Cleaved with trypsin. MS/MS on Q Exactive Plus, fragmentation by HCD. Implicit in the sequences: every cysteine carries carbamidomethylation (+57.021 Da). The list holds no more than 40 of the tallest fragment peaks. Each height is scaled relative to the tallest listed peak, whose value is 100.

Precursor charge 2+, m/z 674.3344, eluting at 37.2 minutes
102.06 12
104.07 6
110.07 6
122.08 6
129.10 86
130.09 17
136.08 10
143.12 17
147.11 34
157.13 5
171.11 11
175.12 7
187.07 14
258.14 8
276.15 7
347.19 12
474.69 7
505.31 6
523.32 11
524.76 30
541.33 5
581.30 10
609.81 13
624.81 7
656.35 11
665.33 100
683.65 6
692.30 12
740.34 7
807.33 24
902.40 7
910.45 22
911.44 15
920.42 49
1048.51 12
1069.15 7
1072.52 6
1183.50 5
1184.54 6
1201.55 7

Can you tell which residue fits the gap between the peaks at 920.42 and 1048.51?
They sit 128.09 apart, and that matches lysine (K) (residue mass 128.09).

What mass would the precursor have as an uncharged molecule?
1346.654 Da, obtained as 2 × (m/z − 1.00728).

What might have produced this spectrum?
1. EGLKLDESEAEK [0.99]

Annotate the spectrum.
102.06 a1, 129.10 y1-H2O, 130.09 y1-NH3, 143.12 GL-CO internal, 147.11 y1, 171.11 GL internal, 187.07 b2, 258.14 y2-H2O, 276.15 y2, 347.19 y3, 523.32 b5-H2O, 524.76 y9++, 541.33 b5, 581.30 y10++, 609.81 y11++, 665.33 prec-H2O++, 692.30 y6, 807.33 y7, 902.40 y8-H2O, 920.42 y8, 1048.51 y9, 1072.52 b10, 1184.54 b11-NH3, 1201.55 b11

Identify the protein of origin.
Histidine kinase/HSP90-like ATPase domain-containing protein (AXG93_523s1080, A0A176VW23), residues 644 to 655; number of other genes with the same peptide: 1.